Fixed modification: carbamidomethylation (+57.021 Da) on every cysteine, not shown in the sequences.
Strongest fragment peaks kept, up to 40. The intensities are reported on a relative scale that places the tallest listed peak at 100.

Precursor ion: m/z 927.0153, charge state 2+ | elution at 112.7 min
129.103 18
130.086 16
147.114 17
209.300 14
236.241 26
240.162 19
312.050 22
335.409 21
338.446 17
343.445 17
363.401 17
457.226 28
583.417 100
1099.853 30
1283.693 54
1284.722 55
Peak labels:
147.114: y1 +K
583.417: y5
1283.693: y11
457.226: b4
129.103: y1-H2O
130.086: y1-NH3
Suggested sequence: ILDDLCGNQLQPLLIK
How sure: probable
Other contenders: none
Molecular formula: C82H141N21O25S
Monoisotopic mass: 1852.0128 Da
Mass error: +1.7 ppm
Backbone bonds with an ion: 4 of 15
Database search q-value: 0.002
Order taken from the database: I1-D4, C6-Q11, P12-I15

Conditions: Species: Salmonella enterica subsp. enterica serovar Typhimurium str. 14028S. The study examines how Salmonella Typhimurium adapts its proteome to growth outside the host, combining nutrient-rich (LB) or minimal (PCN) medium with growth temperatures from 8 °C to 37 °C. Whole-cell lysates of wild-type cultures at late-log phase were analysed by label-free quantification, with three biological replicates per condition. Each lower temperature was compared with 37 °C in the same medium. The sample: strain: 14028s (NCTC 12023); genotype: wild type; material: whole cell lysate; treatment: growth temperature 20 °C; medium: LB medium. Proteolytic enzyme: trypsin. The instrument in this experiment was Q Exactive.